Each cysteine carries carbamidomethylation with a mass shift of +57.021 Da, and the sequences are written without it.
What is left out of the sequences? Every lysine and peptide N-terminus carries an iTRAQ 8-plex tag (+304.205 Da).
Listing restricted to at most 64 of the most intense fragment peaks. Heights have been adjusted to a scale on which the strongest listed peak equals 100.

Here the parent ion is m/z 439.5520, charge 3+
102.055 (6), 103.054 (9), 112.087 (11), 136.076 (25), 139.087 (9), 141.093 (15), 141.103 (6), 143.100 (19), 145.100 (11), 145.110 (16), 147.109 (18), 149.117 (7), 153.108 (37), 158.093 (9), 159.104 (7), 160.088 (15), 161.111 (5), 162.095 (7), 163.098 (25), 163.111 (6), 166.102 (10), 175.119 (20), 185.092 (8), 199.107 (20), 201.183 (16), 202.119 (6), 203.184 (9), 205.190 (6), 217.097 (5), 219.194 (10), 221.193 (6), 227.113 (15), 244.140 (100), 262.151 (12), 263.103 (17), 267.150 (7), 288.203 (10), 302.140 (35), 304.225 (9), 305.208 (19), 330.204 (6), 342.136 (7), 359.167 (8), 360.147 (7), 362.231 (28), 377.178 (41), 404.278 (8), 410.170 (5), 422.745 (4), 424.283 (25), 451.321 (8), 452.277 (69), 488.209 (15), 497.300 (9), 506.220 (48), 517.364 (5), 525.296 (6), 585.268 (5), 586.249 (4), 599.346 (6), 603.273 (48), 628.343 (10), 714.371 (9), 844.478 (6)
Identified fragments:
m/z 102.055: Imm-E
m/z 112.087: Imm-R-17
m/z 158.093: y1-17
m/z 175.119: y1
m/z 244.140: y2-18
m/z 262.151: y2
m/z 263.103: int FD
m/z 302.140: y5^2
m/z 359.167: y3-18
m/z 360.147: y3-17
m/z 377.178: y3
m/z 424.283: a1
m/z 452.277: b1
m/z 488.209: y4-18
m/z 506.220: y4
m/z 586.249: y5-17
m/z 599.346: b2
m/z 603.273: y5
m/z 714.371: b3
Peptide: FFDPEN[+0.9840]SR (confidence 98%)
Formula: C52[13C]7H85N14[15N]O19
Error: -0.7 ppm
Intensity explained: 50%
Bonds covered: 7 of 7
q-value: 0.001
From protein: Putative peptidase PatA homolog (MAE_00640, B0JFJ9)
Species: Microcystis aeruginosa
Measured neutral mass: 1315.634 Da

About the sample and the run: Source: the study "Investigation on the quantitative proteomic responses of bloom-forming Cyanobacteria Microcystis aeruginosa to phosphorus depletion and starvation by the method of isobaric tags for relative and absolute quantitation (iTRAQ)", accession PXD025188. Biological source: Microcystis aeruginosa. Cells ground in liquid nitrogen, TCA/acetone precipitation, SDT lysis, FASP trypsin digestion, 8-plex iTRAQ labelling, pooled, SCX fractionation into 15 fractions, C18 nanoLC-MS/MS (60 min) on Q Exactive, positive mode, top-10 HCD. Experimental condition: strain: FACHB-905; material: cells; medium: BG-11 with varied phosphorus; time: 7 days; mixed conditions: phosphorus 5.4 mg/L (2 replicates), 0.054 mg/L (3 replicates), 0 mg/L (3 replicates); fraction: SCX fraction 5. The enzyme used for digestion was trypsin. The peptide ions were fragmented by HCD; the mass spectrometer was Q Exactive HF.